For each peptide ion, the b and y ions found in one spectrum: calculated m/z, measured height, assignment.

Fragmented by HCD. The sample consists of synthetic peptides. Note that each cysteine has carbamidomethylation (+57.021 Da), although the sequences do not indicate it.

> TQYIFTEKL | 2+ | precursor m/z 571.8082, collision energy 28
• 132.1019 — 3 "y1",
• 230.1135 — 87 "b2",
• 260.1969 — 14 "y2",
• 389.2395 — 6 "y3",
• 393.1768 — 24 "b3",
• 490.2871 — 15 "y4",
• 506.2609 — 8 "b4",
• 637.3555 — 37 "y5",
• 653.3293 — 2 "b5",
• 750.4396 — 26 "y6",
• 913.5029 — 100 "y7",
• 1041.5615 — 2 "y8"

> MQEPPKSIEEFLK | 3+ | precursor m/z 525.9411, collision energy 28
• 147.1128 — 10 "y1",
• 260.1064 — 32 "b2",
• 260.1969 — 5 "y2",
• 356.1783 — 1 "b6^2+",
• 389.1489 — 11 "b3",
• 407.2653 — 4 "y3",
• 486.2017 — 2 "b4",
• 497.2844 — 2 "y8^2+",
• 536.3079 — 4 "y4",
• 545.8108 — 11 "y9^2+",
• 583.2545 — 2 "b5",
• 594.3372 — 100 "y10^2+",
• 658.8585 — 26 "y11^2+",
• 665.3505 — 10 "y5",
• 722.8878 — 24 "y12^2+",
• 778.4345 — 4 "y6",
• 865.4666 — 12 "y7",
• 993.5615 — 2 "y8",
• 1090.6143 — 6 "y9",
• 1169.5507 — 1 "b10",
• 1187.6670 — 4 "y10"

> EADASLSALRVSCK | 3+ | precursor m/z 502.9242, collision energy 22
• 147.1128 — 1 "y1",
• 201.0870 — 3 "b2",
• 325.1761 — 1 "y5^2+",
• 381.7182 — 2 "y6^2+",
• 417.2367 — 7 "y7^2+",
• 460.7527 — 38 "y8^2+",
• 493.2439 — 1 "y4",
• 517.2948 — 54 "y9^2+",
• 560.8108 — 100 "y10^2+",
• 596.3293 — 25 "y11^2+",
• 653.8428 — 34 "y12^2+",
• 689.3614 — 4 "y13^2+"

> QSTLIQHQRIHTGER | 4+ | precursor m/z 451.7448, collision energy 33
• 175.1190 — 14 "y1",
• 216.0979 — 2 "b2",
• 231.6190 — 2 "y4^2+",
• 300.1484 — 2 "y5^2+",
• 304.1616 — 1 "y2",
• 361.1830 — 11 "y3",
• 378.5356 — 19 "y9^3+",
• 421.2218 — 6 "y10^3+",
• 434.7410 — 8 "y7^2+",
• 458.9165 — 37 "y11^3+",
• 462.2307 — 21 "y4",
• 496.6112 — 22 "y12^3+",
• 498.7703 — 38 "y8^2+",
• 530.2938 — 9 "y13^3+",
• 559.3044 — 10 "y14^3+",
• 567.2997 — 100 "y9^2+",
• 599.2896 — 8 "y5",
• 631.3290 — 72 "y10^2+",
• 687.8711 — 43 "y11^2+",
• 712.3737 — 4 "y6",
• 744.4131 — 10 "y12^2+"